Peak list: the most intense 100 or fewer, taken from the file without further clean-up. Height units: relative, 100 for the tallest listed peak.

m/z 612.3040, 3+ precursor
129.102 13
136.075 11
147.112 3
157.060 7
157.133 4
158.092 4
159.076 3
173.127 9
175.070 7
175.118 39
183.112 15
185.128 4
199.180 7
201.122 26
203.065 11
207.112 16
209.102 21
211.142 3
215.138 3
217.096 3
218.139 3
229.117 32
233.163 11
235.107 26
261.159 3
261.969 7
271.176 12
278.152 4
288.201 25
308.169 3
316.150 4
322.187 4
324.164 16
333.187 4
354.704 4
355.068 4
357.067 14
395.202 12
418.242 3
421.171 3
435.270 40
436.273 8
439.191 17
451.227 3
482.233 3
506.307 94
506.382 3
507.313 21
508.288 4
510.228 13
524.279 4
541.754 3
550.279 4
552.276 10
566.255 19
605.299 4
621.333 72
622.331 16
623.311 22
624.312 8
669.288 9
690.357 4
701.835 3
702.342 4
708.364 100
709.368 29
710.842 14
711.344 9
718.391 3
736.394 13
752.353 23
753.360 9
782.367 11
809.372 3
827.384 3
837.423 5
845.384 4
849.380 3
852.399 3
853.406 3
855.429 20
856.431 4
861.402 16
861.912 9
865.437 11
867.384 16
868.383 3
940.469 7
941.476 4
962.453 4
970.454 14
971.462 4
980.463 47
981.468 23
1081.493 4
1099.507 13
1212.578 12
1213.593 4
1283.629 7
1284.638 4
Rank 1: IDSVHALEDFSDAFLR [0.99]
Modifications: none | Molecular formula: C82H123N21O27 | Error: +0.2 ppm | Matched intensity: 78% | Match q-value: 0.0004 | From protein: Enoyl reductase (ER) domain-containing protein (TRIADDRAFT_13142, B3S5H8) | Precursor neutral mass: 1833.890 Da | Stretches of unproven order: none
Labelled peaks: y1 = 175.118, y2 = 288.201, y3 = 435.270, y3(2+) = 218.139, y4 = 506.307, y5 = 621.333, y6 = 708.364, y7 = 855.429, y8 = 970.454, y9 = 1099.507, y10 = 1212.578, y11 = 1283.629, y12(2+) = 710.842, y15(2+) = 861.402, b2 = 229.117, b3 = 316.150, b5 = 552.276, b6 = 623.311, b7 = 736.394, b8 = 865.437, b9 = 980.463, y1-NH3 = 158.092, y2-NH3 = 271.176, y3-NH3 = 418.242, y6-H2O = 690.357, y7-H2O = 837.423, y9-H2O = 1081.493, y12-H2O(2+) = 701.835, y15-H2O(2+) = 852.399, b6-H2O = 605.299, b7-H2O = 718.391, b9-H2O = 962.453, a2 = 201.122, a5 = 524.279, internal AL-CO = 157.133, internal DS-CO = 175.070, internal AL = 185.128, internal DS = 203.065, internal FS-CO = 207.112, internal HA = 209.102, internal FS-H2O = 217.096, internal FL-CO = 233.163, internal FS = 235.107, internal FL = 261.159, internal VHA = 308.169, internal HAL = 322.187, internal SVH = 324.164, internal SVHA = 395.202, internal FSDA = 421.171, internal DSVH = 439.191, internal HALE = 451.227, y3+i = 436.273, y4+i = 507.313, y5+i = 622.331, b6+i = 624.312, y12-H2O(2+)+i = 702.342, y6+i = 709.368, y12(2+)+i = 711.344, y7+i = 856.431, y8+i = 971.462, b9+i = 981.468, y11+i = 1284.638

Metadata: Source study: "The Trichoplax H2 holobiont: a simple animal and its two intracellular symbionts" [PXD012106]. Taxonomy: Trichoplax sp. H2. The sample: material: whole animals. The protein sample was treated with trypsin for digestion. MS2 spectra: HCD, acquired on Q Exactive.